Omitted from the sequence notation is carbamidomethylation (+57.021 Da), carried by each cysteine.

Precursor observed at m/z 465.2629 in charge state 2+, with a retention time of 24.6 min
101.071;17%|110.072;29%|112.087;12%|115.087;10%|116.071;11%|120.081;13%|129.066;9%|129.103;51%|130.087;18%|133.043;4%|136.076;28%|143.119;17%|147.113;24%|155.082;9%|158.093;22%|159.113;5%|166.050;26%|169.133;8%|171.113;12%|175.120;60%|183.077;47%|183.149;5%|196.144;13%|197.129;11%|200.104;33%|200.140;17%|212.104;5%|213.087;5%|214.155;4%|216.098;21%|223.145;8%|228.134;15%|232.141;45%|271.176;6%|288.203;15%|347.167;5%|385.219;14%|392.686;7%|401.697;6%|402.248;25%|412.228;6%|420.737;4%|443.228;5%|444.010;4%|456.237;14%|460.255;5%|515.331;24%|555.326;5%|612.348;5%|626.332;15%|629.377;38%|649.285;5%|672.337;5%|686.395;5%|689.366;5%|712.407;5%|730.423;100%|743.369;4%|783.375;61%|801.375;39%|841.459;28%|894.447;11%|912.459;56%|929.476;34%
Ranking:
1) AQTNINIR (confidence 0.99)
PTMs: none; Precursor error: +2.4 ppm; Intensity explained: 39%; Cleavages seen: 6 of 7; Protein match: RelB/DinJ family addiction module antitoxin (HMPREF9195_01058, A0AA87NR79); Protein positions: 2-9; Neutral mass: 928.511 Da
Fragment ions:
101.07,immonium Q
112.09,immonium R-NH3
158.09,y1-NH3
175.12,y1
183.08,b2-NH3
200.10,b2
271.18,y2-NH3
288.20,y2
385.22,y3-NH3
402.25,y3
420.74,y7-H2O++
443.23,internal TNIN
515.33,y4
612.35,y5-NH3
629.38,y5
712.41,y6-H2O
730.42,y6
841.46,y7-NH3

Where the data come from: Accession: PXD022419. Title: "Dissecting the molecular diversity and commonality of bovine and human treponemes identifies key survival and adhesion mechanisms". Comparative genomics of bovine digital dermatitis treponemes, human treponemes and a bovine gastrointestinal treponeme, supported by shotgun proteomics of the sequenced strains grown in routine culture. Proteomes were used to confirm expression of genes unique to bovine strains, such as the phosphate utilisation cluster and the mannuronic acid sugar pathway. The sample: material: cell pellet. For digestion, trypsin was used. Recorded on Q Exactive.